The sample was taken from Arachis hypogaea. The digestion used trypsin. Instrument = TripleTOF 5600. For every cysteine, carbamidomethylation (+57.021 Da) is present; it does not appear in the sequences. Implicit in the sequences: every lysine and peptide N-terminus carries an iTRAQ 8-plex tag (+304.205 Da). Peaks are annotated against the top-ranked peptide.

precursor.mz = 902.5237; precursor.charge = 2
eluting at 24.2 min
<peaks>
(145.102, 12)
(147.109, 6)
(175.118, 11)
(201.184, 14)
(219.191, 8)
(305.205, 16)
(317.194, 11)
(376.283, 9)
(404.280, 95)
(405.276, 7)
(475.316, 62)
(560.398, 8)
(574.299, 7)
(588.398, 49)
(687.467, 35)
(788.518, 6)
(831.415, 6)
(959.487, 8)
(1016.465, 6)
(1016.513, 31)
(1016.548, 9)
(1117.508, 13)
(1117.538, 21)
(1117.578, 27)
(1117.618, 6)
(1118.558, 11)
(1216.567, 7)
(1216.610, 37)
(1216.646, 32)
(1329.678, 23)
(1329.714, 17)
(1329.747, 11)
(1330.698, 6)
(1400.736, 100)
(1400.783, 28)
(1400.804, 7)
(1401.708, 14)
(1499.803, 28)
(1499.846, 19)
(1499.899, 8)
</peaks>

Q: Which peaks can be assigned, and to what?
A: y(1) +R (175.118) | y(3) +AA (317.194) | y(6) +GAE (574.299) | y(11) (959.487) | y(12) +G (1016.513) | y(13) +T (1117.578) | y(14) +V (1216.646) | y(15) +I (1329.714) | y(16) +A (1400.736) | b(1) +V (404.280) | b(2) +A (475.316) | b(3) +I (588.398) | b(4) +V (687.467) | b(5) +T (788.518) | a(1) (376.283) | a(3) (560.398)

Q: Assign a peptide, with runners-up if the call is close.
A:
1. VAIVTGGASGIGAEAAR [0.99]